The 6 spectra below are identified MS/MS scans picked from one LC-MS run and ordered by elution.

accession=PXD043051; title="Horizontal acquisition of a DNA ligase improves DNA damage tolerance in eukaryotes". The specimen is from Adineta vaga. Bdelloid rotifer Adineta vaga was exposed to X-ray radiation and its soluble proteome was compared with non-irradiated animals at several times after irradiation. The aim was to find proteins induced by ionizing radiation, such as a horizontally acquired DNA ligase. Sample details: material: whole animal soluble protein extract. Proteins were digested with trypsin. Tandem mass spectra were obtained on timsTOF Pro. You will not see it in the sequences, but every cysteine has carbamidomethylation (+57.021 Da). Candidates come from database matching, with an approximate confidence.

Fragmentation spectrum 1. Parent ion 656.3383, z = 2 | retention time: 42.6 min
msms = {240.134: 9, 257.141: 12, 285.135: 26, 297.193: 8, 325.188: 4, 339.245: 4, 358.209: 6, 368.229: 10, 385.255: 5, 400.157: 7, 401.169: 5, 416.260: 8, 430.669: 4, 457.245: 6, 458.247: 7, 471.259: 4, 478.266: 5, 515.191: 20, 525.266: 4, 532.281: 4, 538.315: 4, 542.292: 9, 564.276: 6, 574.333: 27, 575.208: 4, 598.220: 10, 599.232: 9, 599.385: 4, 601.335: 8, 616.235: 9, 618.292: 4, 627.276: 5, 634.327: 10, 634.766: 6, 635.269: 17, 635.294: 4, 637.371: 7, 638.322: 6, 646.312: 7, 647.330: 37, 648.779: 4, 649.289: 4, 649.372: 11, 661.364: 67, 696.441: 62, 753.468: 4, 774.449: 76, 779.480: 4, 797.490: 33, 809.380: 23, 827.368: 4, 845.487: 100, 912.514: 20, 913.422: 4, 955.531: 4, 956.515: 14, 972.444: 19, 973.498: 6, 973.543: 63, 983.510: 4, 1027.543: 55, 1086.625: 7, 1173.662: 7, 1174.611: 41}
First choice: HFDDTPLTPLR
Confidence in the match: 99%
PTMs: none | Calculated mass: 1310.6619 Da
Marked peaks:
y3: 385.255
y5: 599.385
y6: 696.441
y7: 797.490
y8: 912.514
y9: 1027.543
y10: 1174.611
b2: 285.135
b3: 400.157
b4: 515.191
b5: 616.235
y3-NH3: 368.229
y7-H2O: 779.480
b5-H2O: 598.220
a2: 257.141
precursor-H2O++: 647.330

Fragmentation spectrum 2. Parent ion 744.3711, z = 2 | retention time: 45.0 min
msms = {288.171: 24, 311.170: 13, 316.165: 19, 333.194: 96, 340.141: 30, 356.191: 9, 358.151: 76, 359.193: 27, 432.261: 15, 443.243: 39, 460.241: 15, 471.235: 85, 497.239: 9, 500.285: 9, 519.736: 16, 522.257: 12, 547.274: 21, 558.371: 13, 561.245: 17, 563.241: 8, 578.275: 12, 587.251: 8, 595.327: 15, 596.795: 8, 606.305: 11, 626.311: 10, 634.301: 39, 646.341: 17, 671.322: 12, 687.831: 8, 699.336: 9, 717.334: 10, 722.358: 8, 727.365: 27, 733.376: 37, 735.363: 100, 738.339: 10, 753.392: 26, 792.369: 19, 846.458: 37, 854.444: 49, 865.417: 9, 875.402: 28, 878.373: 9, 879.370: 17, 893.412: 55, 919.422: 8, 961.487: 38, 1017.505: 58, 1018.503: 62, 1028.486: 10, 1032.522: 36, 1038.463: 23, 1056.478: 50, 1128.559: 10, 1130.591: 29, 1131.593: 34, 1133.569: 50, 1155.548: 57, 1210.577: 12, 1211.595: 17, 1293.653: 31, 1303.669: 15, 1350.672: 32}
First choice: HGYIYTGTYVWK
Confidence in the match: 99%
PTMs: none | Calculated mass: 1486.7245 Da
Marked peaks:
y2: 333.194
y3: 432.261
y4: 595.327
y6: 753.392
y7: 854.444
y8: 1017.505
y9: 1130.591
y10: 1293.653
y11: 1350.672
b3: 358.151
b4: 471.235
b5: 634.301
b7: 792.369
b8: 893.412
b9: 1056.478
b10: 1155.548
b10++: 578.275
b11++: 671.322
y2-NH3: 316.165
b3-H2O: 340.141
b6-H2O: 717.334
b8-H2O: 875.402
b9-H2O: 1038.463
b9-H2O++: 519.736
a4: 443.243
a5: 606.305
a8: 865.417
a9: 1028.486
precursor-H2O++: 735.363
int GYIY: 497.239
y8 13C: 1018.503
y9 13C: 1131.593

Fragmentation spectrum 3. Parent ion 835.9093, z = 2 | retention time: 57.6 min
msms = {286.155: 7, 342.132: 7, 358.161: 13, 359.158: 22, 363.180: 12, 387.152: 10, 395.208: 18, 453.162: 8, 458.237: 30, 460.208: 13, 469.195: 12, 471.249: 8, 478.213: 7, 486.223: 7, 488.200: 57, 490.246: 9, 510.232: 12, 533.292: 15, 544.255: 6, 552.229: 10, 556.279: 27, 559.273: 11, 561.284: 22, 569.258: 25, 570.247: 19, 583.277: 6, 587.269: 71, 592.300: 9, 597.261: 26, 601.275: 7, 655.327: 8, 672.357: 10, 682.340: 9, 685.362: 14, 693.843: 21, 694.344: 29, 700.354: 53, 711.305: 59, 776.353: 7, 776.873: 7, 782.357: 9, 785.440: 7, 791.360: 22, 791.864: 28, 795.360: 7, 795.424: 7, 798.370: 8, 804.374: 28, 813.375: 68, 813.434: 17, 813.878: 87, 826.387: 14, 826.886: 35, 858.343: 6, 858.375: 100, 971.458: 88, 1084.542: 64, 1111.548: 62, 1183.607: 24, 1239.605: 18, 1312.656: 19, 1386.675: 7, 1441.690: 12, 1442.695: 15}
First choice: TQEEVILFNSDGYR
Confidence in the match: 99%
PTMs: none | Calculated mass: 1669.7948 Da
Marked peaks:
y3: 395.208
y4: 510.232
y5: 597.261
y6: 711.305
y7: 858.375
y8: 971.458
y9: 1084.542
y10: 1183.607
y10++: 592.300
y11: 1312.656
y12: 1441.690
b3: 359.158
b4: 488.200
b5: 587.269
b6: 700.354
b7: 813.434
y13-NH3++: 776.873
b3-NH3: 342.132
b5-H2O: 569.258
b5-NH3: 570.247
b6-H2O: 682.340
b7-H2O: 795.424
a5: 559.273
a6: 672.357
a7: 785.440
precursor-H2O++: 826.886
int EEV: 358.161
int QEE: 387.152
int EEVI: 471.249
int QEEV: 486.223
y12 13C: 1442.695

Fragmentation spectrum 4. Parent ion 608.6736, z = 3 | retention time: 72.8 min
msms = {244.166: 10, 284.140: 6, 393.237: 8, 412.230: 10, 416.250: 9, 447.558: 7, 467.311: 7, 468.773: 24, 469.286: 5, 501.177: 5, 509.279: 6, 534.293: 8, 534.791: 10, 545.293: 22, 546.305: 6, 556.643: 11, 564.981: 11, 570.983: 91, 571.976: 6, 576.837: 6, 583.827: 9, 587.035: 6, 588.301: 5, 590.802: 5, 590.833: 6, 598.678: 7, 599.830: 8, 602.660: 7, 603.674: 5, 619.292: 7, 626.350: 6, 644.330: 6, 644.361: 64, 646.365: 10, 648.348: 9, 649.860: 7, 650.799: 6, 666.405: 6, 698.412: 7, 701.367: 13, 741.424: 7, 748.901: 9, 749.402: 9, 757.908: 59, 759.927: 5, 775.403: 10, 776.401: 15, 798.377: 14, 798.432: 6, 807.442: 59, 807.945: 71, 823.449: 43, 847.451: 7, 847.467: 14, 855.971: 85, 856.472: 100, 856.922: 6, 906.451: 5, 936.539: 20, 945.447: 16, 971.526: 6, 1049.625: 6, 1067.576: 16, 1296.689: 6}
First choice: IPVIRPMELMVEATPK
Confidence in the match: 99%
PTMs: none | Calculated mass: 1823.0049 Da
Marked peaks:
y2: 244.166
y4: 416.250
y5: 545.293
y6: 644.361
y7: 775.403
y12++: 701.367
y13++: 757.908
y14++: 807.442
y15++: 855.971
y15+++: 570.983
b8: 936.539
b8++: 468.773
b9: 1049.625
b10++: 590.833
y6-H2O: 626.350
y13-H2O++: 748.901
y13-NH3++: 749.402
y14-H2O++: 798.432
y15-NH3++: 847.451
y14++ 13C: 807.945
y15++ 13C: 856.472

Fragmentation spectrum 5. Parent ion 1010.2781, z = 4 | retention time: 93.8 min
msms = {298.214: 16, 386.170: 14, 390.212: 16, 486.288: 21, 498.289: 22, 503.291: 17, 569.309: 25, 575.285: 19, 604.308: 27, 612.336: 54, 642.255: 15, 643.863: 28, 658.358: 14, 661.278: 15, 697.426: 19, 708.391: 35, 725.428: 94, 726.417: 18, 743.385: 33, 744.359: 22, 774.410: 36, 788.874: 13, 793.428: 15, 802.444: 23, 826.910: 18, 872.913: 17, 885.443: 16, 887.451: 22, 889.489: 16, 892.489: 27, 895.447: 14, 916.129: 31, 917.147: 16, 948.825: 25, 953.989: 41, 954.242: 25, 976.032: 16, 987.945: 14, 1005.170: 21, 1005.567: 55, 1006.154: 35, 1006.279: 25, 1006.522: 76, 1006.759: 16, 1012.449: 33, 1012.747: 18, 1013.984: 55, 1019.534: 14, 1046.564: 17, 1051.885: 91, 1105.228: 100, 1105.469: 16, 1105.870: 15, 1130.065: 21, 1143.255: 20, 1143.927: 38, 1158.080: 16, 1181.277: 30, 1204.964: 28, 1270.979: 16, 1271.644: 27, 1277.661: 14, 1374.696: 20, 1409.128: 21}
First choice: LIAEANICPLVVPFYHLGMDSVLPNVEPYKPQTGQK
Confidence in the match: 90%
PTMs: only the fixed ones | Calculated mass: 4037.0795 Da
Marked peaks:
y6: 658.358
y9: 1046.564
y13++: 743.385
y25+++: 948.825
y27+++: 1019.534
y28+++: 1051.885
y29+++: 1105.228
b3: 298.214
b5: 498.289
b6: 612.336
b7: 725.428
b8: 885.443
b17++: 976.032
b7-NH3: 708.391
a7: 697.426
int AEAN: 386.170

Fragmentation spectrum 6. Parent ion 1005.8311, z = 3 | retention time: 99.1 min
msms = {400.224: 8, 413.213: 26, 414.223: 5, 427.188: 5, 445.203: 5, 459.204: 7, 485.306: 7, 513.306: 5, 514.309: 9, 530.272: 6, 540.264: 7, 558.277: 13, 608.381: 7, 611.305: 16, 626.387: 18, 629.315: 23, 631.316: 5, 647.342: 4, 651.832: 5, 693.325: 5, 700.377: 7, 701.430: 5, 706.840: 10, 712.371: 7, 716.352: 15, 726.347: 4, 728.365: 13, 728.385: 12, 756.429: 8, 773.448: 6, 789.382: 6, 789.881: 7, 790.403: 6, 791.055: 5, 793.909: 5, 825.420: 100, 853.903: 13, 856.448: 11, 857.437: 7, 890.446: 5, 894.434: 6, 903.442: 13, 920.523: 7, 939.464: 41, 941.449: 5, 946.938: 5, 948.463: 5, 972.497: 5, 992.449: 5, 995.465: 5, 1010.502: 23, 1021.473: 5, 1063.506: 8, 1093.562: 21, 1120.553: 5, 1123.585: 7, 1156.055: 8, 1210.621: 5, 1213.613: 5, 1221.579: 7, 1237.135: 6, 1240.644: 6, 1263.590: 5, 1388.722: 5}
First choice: ESIEVAVQCIETAFEVSLANPPNDLNR
Confidence in the match: 90%
PTMs: only the fixed ones | Calculated mass: 3014.4655 Da
Marked peaks:
y5: 631.316
y6: 728.365
y7: 825.420
y7++: 413.213
y8: 939.464
y9: 1010.502
y10: 1123.585
y11: 1210.621
b4: 459.204
b5: 558.277
b6: 629.315
b7: 728.385
b8: 856.448
b5-H2O: 540.264
b6-H2O: 611.305